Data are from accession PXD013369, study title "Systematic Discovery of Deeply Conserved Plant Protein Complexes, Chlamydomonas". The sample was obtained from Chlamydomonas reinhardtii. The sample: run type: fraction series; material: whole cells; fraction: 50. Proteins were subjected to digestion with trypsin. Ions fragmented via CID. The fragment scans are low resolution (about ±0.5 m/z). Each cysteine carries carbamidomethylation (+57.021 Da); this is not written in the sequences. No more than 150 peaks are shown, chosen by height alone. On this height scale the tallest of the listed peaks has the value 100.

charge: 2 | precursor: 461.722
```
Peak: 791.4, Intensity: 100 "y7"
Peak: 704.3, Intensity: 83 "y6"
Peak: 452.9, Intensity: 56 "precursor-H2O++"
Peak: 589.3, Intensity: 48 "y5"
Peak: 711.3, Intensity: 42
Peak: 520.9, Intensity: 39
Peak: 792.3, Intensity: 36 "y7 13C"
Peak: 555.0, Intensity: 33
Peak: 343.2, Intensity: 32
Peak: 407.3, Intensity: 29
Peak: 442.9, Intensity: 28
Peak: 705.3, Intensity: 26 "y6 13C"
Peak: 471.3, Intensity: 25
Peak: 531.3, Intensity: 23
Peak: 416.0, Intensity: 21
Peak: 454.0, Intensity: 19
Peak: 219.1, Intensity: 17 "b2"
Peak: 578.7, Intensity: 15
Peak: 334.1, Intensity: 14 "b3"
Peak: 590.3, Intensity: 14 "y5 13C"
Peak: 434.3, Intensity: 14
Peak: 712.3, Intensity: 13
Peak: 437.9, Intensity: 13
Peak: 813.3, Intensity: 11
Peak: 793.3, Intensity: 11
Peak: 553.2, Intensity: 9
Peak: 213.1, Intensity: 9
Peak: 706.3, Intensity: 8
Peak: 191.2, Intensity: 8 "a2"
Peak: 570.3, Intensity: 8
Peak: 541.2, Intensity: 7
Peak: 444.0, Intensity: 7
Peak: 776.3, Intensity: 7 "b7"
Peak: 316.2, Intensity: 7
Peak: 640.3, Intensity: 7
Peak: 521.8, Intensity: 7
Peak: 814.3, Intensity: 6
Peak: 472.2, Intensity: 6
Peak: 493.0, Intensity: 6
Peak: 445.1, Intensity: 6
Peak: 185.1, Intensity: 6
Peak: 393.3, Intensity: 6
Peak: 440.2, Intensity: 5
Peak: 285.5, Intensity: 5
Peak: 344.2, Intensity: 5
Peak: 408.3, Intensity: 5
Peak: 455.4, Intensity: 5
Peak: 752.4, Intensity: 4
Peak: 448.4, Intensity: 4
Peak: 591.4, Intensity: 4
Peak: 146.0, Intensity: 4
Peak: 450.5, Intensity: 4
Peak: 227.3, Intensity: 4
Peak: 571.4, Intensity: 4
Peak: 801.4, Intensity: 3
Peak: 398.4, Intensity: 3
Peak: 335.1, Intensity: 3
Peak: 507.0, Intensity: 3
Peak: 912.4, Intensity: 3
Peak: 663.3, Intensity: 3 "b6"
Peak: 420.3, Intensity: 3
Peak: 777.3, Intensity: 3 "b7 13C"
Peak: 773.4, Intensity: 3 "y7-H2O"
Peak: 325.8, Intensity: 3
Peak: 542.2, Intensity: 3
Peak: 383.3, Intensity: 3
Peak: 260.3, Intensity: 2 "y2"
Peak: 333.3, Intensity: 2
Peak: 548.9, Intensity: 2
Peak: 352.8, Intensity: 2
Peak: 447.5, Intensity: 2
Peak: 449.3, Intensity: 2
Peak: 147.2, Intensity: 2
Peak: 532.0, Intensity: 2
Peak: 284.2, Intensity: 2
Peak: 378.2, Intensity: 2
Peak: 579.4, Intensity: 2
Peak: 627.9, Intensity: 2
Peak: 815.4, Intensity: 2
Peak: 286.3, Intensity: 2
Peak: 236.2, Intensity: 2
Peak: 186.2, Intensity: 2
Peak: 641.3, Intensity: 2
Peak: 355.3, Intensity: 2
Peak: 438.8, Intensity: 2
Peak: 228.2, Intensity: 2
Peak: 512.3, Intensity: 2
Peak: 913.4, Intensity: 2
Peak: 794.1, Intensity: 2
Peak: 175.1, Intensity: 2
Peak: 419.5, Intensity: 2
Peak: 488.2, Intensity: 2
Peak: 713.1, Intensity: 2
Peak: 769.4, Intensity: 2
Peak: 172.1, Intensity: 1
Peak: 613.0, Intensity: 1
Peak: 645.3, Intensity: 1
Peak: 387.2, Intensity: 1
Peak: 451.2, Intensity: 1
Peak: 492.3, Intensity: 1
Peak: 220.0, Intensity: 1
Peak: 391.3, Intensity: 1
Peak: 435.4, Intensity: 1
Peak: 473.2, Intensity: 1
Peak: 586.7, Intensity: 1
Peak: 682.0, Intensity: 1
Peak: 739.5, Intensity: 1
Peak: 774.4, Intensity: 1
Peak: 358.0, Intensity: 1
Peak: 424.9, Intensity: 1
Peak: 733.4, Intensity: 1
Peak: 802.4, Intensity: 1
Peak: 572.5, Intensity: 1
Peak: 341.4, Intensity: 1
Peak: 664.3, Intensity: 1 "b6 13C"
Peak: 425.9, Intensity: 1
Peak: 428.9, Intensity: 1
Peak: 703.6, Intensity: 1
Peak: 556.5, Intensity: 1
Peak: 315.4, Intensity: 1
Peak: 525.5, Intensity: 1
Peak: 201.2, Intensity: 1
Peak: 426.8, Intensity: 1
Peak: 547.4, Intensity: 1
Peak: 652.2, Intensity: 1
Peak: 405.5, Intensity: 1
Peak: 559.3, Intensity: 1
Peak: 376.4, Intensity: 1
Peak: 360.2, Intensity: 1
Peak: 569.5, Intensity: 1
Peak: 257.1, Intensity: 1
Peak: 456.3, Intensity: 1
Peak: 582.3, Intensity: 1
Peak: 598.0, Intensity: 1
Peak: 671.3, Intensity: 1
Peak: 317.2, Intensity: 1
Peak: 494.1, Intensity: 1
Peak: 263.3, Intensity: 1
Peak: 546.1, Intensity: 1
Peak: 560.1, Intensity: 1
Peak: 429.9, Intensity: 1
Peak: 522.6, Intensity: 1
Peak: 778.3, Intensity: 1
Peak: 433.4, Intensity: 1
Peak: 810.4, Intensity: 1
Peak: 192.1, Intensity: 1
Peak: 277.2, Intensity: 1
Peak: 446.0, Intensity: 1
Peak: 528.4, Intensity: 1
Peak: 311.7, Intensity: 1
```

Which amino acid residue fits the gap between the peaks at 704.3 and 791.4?
They sit 87.1 apart, and that matches serine (S) (residue mass 87.0).

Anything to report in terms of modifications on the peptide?
No, none to report.

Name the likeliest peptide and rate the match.
- MSDPTMIK: firm, 99%

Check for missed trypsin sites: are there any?
Zero missed sites.

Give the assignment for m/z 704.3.
Peak at m/z 704.3, assigned y6: the last 6 residues (DPTMIK), charge 1+.

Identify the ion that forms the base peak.
The ion at m/z 791.4 is y7, corresponding to the last 7 residues (SDPTMIK), charge 1+.

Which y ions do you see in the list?
y2, y5, y6 and y7.